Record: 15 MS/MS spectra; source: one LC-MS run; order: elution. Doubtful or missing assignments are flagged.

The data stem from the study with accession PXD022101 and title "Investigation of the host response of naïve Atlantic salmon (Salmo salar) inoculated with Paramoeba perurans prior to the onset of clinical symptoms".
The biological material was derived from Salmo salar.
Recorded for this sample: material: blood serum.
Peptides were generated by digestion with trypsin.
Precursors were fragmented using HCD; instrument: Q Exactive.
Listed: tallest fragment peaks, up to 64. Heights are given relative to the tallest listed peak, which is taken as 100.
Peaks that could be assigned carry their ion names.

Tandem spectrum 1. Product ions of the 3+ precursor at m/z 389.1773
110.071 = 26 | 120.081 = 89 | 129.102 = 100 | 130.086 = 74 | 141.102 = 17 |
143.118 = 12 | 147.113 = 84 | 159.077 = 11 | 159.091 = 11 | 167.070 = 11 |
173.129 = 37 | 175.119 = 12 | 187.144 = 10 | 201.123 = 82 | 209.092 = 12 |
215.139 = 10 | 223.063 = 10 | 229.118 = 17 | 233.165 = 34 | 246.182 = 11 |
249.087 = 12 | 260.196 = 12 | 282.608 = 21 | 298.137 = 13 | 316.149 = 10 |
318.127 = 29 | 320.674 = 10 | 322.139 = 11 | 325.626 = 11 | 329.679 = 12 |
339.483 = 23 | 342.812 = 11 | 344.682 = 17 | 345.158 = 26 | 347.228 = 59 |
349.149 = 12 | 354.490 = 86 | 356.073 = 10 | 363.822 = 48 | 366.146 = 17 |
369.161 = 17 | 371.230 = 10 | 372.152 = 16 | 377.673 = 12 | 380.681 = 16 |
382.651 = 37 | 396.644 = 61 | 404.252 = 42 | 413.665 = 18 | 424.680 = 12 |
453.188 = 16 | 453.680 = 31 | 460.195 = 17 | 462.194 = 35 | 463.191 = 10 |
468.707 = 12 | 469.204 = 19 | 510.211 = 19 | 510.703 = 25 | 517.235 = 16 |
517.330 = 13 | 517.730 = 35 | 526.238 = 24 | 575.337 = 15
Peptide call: unknown

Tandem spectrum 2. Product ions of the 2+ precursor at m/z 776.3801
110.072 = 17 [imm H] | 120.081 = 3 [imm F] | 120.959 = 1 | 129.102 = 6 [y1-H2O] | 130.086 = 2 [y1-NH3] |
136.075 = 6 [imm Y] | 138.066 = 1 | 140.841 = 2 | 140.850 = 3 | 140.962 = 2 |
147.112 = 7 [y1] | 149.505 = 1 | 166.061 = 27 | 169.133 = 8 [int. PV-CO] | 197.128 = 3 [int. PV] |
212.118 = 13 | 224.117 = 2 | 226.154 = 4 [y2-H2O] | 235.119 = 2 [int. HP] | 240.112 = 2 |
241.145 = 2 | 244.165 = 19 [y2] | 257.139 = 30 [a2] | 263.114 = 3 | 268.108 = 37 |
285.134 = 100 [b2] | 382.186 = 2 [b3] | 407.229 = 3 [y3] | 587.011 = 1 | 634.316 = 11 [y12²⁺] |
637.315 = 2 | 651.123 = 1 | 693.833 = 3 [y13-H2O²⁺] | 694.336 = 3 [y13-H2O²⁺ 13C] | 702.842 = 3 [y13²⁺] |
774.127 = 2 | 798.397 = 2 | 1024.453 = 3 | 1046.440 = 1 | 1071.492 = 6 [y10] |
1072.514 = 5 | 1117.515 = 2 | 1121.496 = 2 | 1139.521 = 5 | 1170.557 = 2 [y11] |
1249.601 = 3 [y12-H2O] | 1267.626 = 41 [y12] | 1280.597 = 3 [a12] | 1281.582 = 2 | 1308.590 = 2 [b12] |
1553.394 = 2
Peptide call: FHPVSGEVNGVYPK + a sodium ion in place of a proton (+21.982 Da) (site open)
Probability correct: 0.90
Competing matches: none in contention
From protein: Hemopexin (hpxb, A0A1S3MVQ2)

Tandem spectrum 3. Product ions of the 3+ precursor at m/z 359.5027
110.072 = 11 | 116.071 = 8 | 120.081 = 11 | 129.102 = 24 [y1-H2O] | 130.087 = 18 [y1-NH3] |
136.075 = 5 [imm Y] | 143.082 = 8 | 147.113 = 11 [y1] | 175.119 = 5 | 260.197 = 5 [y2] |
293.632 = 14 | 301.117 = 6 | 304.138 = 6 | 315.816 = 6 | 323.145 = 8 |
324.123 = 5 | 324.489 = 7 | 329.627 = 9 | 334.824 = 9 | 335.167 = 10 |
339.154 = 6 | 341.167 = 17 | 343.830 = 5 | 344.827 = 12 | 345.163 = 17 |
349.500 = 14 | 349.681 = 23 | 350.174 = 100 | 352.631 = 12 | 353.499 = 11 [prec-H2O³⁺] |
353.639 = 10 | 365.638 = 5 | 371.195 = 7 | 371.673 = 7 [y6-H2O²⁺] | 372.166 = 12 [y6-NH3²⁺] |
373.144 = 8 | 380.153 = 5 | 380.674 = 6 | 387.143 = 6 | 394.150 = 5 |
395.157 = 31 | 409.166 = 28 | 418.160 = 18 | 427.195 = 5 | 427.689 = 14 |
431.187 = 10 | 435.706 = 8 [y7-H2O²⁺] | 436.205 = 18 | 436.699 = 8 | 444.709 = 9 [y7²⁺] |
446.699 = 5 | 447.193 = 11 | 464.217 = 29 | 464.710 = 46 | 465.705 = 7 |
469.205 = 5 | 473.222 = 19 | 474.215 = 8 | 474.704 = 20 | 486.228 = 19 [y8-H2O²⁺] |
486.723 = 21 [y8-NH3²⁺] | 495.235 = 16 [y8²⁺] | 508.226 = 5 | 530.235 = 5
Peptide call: STQYLGELK with a calcium ion in place of two protons (+37.947 Da); the site is not settled
Probability correct: 0.90
Competing matches: none in contention
From protein: Apolipoprotein Eb (LOC106605689, A0A1S3RXT3)

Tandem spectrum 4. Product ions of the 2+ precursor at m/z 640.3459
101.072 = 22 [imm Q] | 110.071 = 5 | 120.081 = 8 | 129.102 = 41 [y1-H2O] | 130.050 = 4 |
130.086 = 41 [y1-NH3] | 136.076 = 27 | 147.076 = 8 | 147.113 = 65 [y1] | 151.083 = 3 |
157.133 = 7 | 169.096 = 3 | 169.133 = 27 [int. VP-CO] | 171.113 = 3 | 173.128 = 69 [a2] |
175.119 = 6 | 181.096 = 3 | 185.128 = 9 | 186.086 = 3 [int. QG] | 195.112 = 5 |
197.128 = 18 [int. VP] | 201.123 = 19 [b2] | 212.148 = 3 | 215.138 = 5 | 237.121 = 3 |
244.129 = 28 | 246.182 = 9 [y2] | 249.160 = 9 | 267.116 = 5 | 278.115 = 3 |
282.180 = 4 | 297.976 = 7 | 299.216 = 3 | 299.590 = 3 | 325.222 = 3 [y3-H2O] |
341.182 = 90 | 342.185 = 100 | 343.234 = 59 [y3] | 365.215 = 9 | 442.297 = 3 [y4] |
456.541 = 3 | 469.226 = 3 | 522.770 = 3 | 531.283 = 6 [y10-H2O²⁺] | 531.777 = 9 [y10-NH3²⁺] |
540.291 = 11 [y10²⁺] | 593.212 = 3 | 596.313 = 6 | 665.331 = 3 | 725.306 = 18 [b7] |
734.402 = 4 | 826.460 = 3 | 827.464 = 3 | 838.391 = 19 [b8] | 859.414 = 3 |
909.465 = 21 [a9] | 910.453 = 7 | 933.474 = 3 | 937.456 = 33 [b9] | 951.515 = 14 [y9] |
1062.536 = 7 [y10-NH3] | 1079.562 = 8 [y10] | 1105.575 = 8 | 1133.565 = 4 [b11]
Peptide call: TVQGTTDIVPVK + a sodium ion in place of a proton (+21.982 Da) (site open)
Probability correct: 0.90
Competing matches: none in contention
From protein: LOW QUALITY PROTEIN: complement factor I (cfi, A0ABM3EF61)

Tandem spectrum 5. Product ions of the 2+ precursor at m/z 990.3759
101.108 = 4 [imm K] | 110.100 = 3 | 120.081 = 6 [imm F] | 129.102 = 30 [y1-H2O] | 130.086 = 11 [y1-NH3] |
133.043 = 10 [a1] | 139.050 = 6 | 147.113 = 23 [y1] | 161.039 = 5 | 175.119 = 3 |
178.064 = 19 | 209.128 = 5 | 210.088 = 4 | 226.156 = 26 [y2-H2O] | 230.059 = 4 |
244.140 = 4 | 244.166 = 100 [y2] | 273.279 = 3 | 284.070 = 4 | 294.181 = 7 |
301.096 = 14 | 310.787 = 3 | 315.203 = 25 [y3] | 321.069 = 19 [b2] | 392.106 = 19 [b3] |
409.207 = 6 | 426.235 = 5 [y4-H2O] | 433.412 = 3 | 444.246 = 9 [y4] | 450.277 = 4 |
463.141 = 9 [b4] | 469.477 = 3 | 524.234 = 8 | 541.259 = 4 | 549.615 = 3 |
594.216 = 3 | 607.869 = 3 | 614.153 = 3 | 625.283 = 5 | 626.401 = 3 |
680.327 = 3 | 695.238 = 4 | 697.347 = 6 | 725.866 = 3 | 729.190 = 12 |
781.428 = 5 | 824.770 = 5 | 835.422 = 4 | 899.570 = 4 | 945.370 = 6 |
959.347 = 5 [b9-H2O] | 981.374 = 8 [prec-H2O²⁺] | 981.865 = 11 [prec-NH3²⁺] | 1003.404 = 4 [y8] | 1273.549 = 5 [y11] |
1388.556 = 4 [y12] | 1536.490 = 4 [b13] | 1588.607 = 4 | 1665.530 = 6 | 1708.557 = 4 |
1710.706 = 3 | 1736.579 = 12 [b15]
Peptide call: C[+57.0215]C[+57.0215]AAEDQAAC[+57.0215]FTEEAPK plus a sodium ion in place of a proton (+21.982 Da), site not determined
Probability correct: 0.90
Competing matches: none in contention

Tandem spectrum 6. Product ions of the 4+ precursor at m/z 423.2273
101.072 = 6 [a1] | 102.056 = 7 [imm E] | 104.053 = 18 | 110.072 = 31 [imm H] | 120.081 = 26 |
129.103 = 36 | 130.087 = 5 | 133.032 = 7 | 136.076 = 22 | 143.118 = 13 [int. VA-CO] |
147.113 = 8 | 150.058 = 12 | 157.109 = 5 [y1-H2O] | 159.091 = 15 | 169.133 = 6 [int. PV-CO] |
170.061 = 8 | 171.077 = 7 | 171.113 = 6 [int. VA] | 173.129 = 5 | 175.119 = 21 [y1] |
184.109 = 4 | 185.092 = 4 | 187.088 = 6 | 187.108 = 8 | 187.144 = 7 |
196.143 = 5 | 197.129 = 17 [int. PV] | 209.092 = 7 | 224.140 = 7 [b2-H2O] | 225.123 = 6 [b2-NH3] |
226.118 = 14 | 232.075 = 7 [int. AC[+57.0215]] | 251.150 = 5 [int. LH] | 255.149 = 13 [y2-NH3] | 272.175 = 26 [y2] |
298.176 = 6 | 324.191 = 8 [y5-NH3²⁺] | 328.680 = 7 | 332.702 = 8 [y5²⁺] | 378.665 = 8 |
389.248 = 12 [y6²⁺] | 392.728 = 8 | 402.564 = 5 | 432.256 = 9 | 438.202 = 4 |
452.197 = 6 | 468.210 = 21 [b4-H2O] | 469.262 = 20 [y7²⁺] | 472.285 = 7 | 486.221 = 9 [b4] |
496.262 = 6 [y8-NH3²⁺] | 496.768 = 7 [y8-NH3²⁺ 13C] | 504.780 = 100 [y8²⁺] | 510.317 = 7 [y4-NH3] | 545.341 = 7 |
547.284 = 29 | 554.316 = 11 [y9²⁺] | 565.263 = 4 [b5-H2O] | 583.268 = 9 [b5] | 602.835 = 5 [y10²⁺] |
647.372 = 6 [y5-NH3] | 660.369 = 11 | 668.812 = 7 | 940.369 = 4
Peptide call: QLEDPVAC[+57.0215]LHVRPR
Probability correct: 0.99
Competing matches: none in contention
Error: +1.2 ppm
From protein: Alpha-2-macroglobulin (LOC106580921, A0A1S3NRT6)

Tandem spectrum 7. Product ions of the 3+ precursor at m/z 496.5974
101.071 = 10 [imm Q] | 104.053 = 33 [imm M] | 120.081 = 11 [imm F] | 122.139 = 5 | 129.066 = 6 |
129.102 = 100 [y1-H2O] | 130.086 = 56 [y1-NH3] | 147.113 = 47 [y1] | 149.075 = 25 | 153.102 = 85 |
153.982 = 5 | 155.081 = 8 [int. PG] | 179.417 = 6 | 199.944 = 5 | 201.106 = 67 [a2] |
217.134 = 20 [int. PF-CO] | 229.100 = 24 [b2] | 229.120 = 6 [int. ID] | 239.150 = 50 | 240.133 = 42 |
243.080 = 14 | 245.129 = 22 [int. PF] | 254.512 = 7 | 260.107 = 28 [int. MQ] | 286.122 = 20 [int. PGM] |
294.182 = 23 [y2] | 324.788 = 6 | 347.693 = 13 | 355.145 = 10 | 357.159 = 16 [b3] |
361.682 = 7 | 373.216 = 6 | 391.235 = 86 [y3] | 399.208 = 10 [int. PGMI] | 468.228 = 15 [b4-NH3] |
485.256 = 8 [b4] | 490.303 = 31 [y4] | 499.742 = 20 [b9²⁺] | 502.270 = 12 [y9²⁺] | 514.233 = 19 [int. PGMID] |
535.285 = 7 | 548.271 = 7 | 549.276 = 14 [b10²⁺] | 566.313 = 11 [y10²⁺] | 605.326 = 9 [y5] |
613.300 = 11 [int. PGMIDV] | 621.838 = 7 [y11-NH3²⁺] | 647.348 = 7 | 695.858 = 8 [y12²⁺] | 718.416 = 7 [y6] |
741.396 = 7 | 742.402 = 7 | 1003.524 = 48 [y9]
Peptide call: PMQKPGMIDVPFK
Probability correct: 0.99
Competing matches: none in contention
Error: +1.8 ppm

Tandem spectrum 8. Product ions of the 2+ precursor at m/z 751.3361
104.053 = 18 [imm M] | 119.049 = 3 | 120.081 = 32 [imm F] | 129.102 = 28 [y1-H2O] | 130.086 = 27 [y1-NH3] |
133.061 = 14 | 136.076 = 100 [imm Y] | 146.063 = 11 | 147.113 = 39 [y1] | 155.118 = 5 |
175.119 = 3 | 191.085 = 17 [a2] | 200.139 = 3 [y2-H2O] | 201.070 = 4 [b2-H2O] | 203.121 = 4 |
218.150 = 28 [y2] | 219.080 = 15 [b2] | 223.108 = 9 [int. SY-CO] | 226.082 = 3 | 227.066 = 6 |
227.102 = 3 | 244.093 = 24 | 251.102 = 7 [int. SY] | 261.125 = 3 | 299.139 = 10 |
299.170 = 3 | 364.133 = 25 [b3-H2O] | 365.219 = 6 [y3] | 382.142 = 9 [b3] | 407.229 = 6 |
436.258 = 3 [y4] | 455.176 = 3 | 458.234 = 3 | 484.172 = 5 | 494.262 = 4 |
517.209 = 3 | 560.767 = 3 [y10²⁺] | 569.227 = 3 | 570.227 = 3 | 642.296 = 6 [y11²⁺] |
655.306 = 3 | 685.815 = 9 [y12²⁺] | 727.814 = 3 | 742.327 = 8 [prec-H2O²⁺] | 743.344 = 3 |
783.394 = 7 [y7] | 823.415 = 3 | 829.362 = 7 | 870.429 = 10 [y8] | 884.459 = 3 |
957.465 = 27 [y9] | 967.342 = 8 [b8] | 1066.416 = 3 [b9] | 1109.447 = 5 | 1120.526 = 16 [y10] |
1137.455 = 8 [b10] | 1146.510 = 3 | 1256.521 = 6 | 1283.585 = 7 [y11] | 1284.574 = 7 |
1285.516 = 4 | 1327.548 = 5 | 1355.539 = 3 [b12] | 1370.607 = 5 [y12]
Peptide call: MSYYSSPEVAFAK plus a sodium ion in place of a proton (+21.982 Da), site not determined
Probability correct: 0.90
Competing matches: none in contention
From protein: Protein LEG1 homolog (LOC106607754, A0A1S3S853)

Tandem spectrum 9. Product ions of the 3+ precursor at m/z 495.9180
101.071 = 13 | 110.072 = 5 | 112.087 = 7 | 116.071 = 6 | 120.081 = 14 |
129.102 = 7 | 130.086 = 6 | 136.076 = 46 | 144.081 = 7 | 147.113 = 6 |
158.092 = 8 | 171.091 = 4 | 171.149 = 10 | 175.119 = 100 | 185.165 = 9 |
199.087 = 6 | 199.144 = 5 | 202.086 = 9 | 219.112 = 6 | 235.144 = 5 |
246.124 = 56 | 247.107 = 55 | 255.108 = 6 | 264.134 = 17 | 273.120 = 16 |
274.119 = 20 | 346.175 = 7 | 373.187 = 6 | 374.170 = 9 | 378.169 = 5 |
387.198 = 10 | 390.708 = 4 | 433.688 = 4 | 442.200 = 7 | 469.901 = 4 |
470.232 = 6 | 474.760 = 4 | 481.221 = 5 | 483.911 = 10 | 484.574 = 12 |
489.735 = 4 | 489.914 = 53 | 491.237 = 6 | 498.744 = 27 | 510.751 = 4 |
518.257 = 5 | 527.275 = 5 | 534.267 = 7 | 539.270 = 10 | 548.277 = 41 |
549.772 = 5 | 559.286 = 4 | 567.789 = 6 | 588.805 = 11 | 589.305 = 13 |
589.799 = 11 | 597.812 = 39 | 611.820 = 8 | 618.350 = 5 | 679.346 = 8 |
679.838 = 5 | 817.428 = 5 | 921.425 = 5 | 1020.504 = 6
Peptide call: unidentified

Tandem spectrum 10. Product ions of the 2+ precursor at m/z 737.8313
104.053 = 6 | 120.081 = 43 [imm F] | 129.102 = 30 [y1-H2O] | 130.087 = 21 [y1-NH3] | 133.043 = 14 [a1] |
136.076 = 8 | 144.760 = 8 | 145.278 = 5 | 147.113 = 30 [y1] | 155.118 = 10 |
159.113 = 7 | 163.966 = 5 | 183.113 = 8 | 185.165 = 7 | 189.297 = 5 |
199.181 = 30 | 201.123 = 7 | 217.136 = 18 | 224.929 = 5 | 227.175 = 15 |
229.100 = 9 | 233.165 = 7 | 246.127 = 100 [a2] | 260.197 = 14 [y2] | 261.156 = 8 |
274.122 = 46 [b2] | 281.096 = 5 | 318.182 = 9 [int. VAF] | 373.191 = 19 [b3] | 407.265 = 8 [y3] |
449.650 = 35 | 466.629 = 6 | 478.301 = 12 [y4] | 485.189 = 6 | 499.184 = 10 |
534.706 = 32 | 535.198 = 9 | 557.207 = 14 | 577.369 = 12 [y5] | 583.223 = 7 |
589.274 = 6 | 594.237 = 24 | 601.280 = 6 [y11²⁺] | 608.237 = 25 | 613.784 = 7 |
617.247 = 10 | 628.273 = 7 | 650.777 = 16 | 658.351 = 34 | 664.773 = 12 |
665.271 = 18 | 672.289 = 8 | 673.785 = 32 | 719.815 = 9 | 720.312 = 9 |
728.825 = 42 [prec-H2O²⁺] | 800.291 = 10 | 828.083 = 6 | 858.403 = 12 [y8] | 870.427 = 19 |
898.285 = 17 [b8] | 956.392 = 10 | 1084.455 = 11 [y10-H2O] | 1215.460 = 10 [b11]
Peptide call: C[+57.0215]LVEDAGDVAFIK, carrying a calcium ion in place of two protons (+37.947 Da) at an undetermined site
Probability correct: 0.90
Competing matches: none in contention

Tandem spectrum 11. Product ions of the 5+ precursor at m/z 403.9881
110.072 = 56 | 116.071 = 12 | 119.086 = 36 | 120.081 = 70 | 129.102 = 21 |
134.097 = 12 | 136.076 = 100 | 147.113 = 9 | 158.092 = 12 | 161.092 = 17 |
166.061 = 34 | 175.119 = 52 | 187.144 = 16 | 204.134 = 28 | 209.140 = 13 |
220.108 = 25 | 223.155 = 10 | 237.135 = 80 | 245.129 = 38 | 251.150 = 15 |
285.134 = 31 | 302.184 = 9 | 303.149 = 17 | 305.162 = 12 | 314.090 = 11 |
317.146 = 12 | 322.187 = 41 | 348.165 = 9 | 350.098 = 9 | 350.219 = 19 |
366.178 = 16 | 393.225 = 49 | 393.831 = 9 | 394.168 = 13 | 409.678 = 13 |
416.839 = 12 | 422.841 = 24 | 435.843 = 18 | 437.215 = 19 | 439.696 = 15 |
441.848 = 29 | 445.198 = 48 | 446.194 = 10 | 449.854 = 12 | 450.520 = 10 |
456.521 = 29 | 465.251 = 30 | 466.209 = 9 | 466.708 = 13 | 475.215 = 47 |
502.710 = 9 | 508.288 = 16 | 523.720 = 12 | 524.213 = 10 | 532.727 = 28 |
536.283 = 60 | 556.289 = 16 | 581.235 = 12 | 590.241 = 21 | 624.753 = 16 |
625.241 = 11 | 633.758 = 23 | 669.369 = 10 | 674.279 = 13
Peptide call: no peptide assigned

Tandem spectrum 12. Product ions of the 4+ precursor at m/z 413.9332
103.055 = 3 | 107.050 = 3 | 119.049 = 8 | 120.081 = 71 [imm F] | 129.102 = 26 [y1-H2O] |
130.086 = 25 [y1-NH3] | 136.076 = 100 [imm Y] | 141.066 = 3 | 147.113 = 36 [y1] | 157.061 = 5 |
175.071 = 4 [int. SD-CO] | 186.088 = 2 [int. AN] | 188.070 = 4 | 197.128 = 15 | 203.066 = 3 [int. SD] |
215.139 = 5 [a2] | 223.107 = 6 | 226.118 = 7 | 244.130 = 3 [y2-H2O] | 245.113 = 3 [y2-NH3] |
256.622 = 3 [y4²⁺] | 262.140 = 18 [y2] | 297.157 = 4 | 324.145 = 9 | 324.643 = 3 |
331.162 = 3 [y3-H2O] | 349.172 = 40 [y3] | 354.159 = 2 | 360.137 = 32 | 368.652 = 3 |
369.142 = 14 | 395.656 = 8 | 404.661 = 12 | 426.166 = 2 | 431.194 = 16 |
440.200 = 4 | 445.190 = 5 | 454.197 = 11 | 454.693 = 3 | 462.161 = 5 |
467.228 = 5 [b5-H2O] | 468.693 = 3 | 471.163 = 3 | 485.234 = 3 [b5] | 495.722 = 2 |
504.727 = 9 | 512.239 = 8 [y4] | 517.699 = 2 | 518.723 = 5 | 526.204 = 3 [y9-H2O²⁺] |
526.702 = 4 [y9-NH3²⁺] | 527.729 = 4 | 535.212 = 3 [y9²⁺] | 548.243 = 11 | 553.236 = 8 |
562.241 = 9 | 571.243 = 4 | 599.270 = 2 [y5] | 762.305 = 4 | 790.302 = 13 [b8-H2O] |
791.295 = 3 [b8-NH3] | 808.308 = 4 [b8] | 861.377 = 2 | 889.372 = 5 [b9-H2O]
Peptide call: ELANGVDAVFSYSDK and a calcium ion in place of two protons (+37.947 Da), position not fixed by the fragments
Probability correct: 0.90
Competing matches: none in contention
From protein: Hemopexin (hpxb, A0A1S3MVQ2)

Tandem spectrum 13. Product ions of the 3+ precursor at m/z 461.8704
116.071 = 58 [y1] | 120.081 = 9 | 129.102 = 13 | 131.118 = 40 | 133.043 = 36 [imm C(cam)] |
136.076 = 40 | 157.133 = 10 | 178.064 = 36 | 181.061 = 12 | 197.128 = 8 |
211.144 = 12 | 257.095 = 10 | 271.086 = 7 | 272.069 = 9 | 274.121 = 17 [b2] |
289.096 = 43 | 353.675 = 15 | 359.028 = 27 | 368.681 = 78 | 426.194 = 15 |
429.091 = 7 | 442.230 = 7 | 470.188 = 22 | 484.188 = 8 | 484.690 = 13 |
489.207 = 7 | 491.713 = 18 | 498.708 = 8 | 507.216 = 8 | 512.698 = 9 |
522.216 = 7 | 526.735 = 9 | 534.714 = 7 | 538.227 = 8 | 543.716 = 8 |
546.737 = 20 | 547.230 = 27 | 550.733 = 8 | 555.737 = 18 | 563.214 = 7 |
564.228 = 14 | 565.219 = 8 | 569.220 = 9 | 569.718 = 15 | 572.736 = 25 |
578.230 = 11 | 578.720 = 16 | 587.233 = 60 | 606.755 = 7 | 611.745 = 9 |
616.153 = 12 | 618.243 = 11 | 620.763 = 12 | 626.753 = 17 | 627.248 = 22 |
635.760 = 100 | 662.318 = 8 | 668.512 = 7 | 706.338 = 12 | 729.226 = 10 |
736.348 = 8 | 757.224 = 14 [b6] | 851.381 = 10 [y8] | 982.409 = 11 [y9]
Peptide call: IC[+57.0215]QMDAIPITSP with a calcium ion in place of two protons (+37.947 Da); the site is not settled
Probability correct: 0.40
Competing matches: none in contention

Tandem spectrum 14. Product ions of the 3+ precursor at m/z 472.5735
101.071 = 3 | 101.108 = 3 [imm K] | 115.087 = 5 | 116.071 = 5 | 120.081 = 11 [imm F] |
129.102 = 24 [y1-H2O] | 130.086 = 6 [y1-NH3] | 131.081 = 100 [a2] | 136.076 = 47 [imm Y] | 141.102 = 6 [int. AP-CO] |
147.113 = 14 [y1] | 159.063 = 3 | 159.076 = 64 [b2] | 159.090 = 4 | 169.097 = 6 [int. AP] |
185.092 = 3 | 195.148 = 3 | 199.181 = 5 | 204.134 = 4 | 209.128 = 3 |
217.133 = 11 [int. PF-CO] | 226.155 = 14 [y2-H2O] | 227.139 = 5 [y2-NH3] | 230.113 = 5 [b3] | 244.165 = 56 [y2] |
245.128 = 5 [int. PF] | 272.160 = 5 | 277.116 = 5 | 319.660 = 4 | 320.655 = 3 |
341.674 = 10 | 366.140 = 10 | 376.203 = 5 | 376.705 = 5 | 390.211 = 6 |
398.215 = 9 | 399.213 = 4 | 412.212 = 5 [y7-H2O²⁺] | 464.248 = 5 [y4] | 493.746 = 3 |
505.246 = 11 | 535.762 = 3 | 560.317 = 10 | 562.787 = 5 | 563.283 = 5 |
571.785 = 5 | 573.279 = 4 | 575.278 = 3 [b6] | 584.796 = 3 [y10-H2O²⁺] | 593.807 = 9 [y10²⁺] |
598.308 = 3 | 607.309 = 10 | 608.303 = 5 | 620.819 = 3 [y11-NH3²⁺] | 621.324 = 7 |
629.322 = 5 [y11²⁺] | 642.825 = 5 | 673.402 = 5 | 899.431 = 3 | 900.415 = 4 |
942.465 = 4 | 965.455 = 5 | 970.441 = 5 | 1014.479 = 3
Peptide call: SAAPFTLIEGYPK, carrying a sodium ion in place of a proton (+21.982 Da) at an undetermined site
Probability correct: 0.90
Competing matches: none in contention
From protein: Hemopexin (hpxb, A0A1S3MVQ2)

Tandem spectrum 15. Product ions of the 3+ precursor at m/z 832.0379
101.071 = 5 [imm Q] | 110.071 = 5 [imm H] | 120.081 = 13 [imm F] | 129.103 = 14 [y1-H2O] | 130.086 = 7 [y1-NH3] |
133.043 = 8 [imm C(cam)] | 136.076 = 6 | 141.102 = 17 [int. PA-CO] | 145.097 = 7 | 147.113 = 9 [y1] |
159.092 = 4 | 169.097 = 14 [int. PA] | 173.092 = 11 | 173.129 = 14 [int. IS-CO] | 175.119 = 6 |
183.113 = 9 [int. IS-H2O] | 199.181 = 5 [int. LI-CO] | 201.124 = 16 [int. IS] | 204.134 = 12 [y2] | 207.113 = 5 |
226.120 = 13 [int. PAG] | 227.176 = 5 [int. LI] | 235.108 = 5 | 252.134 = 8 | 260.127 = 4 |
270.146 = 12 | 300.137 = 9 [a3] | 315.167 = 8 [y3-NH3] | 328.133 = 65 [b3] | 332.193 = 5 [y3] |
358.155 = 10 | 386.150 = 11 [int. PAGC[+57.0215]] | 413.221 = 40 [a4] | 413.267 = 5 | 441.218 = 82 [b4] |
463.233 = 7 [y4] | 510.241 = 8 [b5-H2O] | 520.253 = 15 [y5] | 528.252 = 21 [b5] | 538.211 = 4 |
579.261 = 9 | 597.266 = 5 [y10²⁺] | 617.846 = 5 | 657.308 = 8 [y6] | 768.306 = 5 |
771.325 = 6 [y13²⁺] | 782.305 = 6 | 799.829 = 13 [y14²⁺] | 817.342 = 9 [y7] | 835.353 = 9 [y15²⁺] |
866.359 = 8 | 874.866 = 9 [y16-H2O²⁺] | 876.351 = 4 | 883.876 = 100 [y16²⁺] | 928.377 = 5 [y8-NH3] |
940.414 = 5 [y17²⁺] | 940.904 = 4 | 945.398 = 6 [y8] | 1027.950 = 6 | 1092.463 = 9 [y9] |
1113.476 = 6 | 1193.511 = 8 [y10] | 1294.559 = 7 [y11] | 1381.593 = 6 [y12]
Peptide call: C[+39.9949]ALISSIPAGC[+57.0215]STTFQC[+57.0215]HGMQGK
Probability correct: 0.70
Competing matches: none in contention